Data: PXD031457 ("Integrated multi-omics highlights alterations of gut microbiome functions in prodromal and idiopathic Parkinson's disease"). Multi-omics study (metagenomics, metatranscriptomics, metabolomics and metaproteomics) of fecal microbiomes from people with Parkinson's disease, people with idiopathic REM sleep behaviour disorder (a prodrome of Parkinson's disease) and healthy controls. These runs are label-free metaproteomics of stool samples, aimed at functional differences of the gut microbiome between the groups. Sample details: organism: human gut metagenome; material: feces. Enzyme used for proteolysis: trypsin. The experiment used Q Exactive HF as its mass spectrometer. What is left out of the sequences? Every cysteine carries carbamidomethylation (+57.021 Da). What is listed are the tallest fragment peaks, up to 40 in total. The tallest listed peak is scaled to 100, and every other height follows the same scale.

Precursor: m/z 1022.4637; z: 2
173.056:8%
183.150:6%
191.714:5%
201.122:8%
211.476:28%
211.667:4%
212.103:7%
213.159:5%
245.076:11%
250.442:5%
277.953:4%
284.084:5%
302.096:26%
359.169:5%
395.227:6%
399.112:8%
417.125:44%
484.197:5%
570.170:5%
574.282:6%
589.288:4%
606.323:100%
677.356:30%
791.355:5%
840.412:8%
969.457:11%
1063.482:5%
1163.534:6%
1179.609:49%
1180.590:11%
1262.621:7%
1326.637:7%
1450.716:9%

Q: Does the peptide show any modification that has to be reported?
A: Yes, modified as follows: oxidation on M8.

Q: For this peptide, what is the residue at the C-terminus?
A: That is lysine (K).

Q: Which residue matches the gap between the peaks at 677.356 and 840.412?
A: Spacing 163.056 -> tyrosine (Y), residue mass 163.063.

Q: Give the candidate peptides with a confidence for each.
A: DGEDISTM[Oxidation]PIEYAPNFTK - firm, 99%

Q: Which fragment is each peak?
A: b2 at 173.056, int IS at 201.122, int PN at 212.103, int ED at 245.076, b3-H2O at 284.084, b3 at 302.096, int PNF at 359.169, y3 at 395.227, b4-H2O at 399.112, b4 at 417.125, int PIEYA at 574.282, y5-NH3 at 589.288, y5 at 606.323, y6 at 677.356, y7 at 840.412, y8 at 969.457, y10 at 1179.609, y11-CH4SO at 1262.621, y11 at 1326.637, y13-CH4SO at 1450.716

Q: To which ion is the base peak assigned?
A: The peak at m/z 606.323 is the ion y5, which here means the last 5 residues (PNFTK), charge 1+.

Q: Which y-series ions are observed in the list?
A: y3, y5, y6, y7, y8, y10 and y11.